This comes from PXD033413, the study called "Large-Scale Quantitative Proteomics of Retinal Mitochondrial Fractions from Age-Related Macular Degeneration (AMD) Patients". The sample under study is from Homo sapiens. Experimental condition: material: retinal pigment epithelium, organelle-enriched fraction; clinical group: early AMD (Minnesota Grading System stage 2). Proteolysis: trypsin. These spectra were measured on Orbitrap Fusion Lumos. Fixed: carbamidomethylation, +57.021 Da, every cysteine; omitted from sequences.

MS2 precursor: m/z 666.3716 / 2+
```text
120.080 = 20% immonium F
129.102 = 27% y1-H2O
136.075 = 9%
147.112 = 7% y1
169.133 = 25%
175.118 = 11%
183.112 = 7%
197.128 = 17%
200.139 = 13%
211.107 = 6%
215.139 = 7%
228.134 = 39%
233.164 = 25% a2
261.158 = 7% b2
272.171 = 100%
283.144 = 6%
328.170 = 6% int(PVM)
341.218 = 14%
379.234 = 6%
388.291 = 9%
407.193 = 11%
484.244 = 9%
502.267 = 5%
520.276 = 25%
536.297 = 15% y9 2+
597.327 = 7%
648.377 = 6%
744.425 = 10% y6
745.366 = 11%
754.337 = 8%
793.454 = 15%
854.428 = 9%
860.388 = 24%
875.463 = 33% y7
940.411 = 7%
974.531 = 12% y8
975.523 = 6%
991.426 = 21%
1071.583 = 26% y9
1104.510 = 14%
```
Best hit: FIPVMVQQLEK
Match probability: 99%
Modified residues: none
Elemental formula: C62H102N14O16S
Theoretical neutral mass: 1330.7319 Da
Share of listed intensity explained: 30%
Bonds covered: 5 of 10
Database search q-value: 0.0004
Protein's organism: Homo sapiens